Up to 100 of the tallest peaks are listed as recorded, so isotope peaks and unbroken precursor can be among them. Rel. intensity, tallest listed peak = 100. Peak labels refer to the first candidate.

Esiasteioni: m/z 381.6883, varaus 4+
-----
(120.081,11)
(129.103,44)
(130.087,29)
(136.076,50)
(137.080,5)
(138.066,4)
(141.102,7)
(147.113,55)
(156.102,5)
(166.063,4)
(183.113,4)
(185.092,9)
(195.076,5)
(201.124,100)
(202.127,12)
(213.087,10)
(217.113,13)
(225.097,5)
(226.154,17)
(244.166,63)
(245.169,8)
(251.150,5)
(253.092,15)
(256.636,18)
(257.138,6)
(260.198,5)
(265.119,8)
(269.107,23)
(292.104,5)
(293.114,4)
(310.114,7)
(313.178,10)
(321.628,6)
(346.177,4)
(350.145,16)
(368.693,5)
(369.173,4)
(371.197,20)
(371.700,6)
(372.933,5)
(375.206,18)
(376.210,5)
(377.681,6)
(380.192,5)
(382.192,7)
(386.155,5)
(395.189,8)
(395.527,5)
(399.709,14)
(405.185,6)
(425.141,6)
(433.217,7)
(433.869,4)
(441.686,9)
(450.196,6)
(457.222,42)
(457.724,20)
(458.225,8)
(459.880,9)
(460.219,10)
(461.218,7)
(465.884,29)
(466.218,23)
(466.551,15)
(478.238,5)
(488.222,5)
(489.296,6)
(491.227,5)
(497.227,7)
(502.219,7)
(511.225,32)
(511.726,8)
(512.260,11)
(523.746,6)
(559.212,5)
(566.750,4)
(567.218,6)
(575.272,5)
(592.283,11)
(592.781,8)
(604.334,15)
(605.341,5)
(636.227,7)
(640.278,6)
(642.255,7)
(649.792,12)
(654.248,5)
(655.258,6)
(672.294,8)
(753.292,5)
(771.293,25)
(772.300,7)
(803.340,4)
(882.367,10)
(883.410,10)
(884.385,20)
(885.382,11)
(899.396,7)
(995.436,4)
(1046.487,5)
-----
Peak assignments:
y1 +K 147.113
y2 +P 244.166
y3 +M 375.206
y4 +H 512.260
y4++ 256.636
y5++ +I 313.178
y8 +YEE 1046.487
y8++ 523.746
y9++ +H 592.283
y9+++ 395.189
y10++ +D 649.792
y11+++ +P 465.884
b2 +KP 226.154
b4 +DH 478.238
b7 +YEE 899.396
b7++ 450.196
b9++ +IH 575.272
b11+++ +MP 459.880
y1-H2O 129.103
y1-NH3 130.087
y6-H2O++ 368.693
y7-H2O++ 433.217
b7-NH3 882.367
b7-NH3++ 441.686
b8-NH3 995.436
b9-NH3++ 566.750
int(PDH) 350.145
int(EIH) 380.192
int(IHM) 382.192
int(HYEE) 559.212
int(PDHYE) 642.255
int(PDHYEE) 771.293
immonium Y 136.076
immonium Y iso1 137.080
y2 iso1 245.169
y4++ iso1 257.138
y3 iso1 376.210
y9+++ iso1 395.527
b11+++ iso1 460.219
y11+++ iso1 466.218
y11+++ iso2 466.551
y9++ iso1 592.781
int(PDHYEE) iso1 772.300
Peptide call: KPDHYEEIHMPK [0.99]
Modifications: none; Precursor error: +0.2 ppm; Explained intensity: 50%; Cleavages seen: 9 of 11; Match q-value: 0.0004; Protein: Cytochrome bo(3) ubiquinol oxidase subunit 1 (cyoB, P0ABJ0); Residues: 576-587; Species: Escherichia coli; Neutral mass: 1522.724 Da; Residues whose order the peaks leave open: Y5-E7

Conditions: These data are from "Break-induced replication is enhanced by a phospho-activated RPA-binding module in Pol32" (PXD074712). The study's record names Escherichia coli and Saccharomyces cerevisiae. Experimental condition: material: recombinant Trx-Pol32 RBM (aa 248-264) fusion protein expressed in E. coli; treatment: in vitro kinase reaction with TAP-tagged Cka2. Protease: trypsin. Measured on Orbitrap Exploris 480 (HCD).